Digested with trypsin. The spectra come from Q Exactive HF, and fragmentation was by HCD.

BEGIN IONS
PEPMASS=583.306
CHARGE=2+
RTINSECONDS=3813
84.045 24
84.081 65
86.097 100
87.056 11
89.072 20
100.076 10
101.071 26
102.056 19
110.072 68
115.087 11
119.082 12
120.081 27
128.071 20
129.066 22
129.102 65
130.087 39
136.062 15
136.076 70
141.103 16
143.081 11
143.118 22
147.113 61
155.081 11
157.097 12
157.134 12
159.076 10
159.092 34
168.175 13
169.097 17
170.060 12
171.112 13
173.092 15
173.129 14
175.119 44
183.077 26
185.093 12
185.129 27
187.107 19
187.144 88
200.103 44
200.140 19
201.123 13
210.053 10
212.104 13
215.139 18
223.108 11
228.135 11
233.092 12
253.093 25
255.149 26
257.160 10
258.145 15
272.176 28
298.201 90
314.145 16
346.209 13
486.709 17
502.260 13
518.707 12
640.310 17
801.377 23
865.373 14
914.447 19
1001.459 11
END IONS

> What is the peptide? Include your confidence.
AQNLVYMAQK
Probability: 0.99

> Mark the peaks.
y1	147.113
y3	346.209
y5	640.310
b2	200.103
b3	314.145
y1-H2O	129.102
y1-NH3	130.087
y2-H2O	257.160
y2-NH3	258.145
b2-NH3	183.077
immonium Q-NH3	84.045
immonium K-NH3	84.081
immonium L/I	86.097
immonium N	87.056
immonium Q	101.071
immonium Y	136.076

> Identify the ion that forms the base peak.
The peak at m/z 86.097 belongs to immonium L/I, i.e. the immonium ion of leucine or isoleucine.